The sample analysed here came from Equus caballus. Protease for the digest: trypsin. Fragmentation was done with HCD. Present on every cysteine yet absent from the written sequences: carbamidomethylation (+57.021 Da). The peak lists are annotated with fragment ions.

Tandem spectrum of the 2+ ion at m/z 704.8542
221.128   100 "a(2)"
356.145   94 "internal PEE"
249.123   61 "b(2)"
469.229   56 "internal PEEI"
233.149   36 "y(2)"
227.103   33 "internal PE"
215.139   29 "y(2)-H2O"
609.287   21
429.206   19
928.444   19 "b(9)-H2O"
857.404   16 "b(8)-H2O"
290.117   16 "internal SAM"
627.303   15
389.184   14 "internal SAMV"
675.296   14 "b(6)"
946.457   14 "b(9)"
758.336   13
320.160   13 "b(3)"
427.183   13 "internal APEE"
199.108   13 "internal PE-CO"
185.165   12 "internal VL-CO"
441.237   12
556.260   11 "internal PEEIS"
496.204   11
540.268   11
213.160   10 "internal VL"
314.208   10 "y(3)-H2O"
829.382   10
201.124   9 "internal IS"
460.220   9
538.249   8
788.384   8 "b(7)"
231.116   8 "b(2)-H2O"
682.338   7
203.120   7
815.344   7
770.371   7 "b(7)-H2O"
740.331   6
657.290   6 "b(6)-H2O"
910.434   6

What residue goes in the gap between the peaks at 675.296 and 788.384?
Spacing 113.088 -> leucine or isoleucine (L/I), residue mass 113.084.

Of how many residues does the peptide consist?
13 residues long.

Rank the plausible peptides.
- TFAPEEISAMVLT, probability 99%

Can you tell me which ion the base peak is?
The annotation at m/z 221.128 is a(2), which stands for the first 2 residues (TF), charge 1+, minus CO.

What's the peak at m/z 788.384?
The ion observed at m/z 788.384 is b(7). It represents the first 7 residues (TFAPEEI), charge 1+.

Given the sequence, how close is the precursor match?
Error in ppm: -1.2 (calculated m/z 704.8551).